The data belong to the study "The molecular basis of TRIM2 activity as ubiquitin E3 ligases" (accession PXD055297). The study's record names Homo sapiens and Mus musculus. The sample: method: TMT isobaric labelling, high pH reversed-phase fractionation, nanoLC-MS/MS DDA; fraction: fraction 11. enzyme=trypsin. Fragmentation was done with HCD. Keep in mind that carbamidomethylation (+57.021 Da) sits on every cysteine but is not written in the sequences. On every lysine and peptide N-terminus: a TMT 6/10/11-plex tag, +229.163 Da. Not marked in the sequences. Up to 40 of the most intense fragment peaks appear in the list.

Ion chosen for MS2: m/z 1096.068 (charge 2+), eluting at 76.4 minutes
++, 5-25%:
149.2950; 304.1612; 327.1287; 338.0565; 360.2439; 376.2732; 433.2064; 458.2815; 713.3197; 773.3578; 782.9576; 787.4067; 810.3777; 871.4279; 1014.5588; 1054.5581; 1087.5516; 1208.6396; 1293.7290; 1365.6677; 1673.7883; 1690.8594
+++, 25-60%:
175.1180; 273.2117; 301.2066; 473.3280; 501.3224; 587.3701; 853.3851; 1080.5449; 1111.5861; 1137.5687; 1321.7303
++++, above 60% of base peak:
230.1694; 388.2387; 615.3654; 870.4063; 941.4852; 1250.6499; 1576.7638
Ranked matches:
1. ASLNPNDLGPLPPGWEER, probability 0.99
Modified residues: only the fixed ones; Chemical formula: C95[13C]4H152N25[15N]O30; Share of listed intensity explained: 90%; Bond coverage: 14 of 17; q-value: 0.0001; Protein: E3 ubiquitin-protein ligase NEDD4-like (Nedd4l, Q8CFI0); Taxon: Mus musculus; Measured neutral mass: 2190.121 Da
Fragment annotation: 175.12 y1, 304.16 y2, 433.21 y3, 773.36 y6, 870.41 y7, 1080.54 y9, 1137.57 y10, 1250.65 y11, 1365.67 y12, 1576.76 y14, 301.21 b1, 388.24 b2, 501.32 b3, 615.37 b4, 941.49 b7, 1054.56 b8, 1111.59 b9, 1208.64 b10, 1321.73 b11, 853.39 y7-NH3, 1673.79 y15-NH3, 273.21 a1, 360.24 a2, 473.33 a3, 587.37 a4, 1293.73 a11, 1087.55 precursor-NH3++, 327.13 internal PND, 230.17 tag ion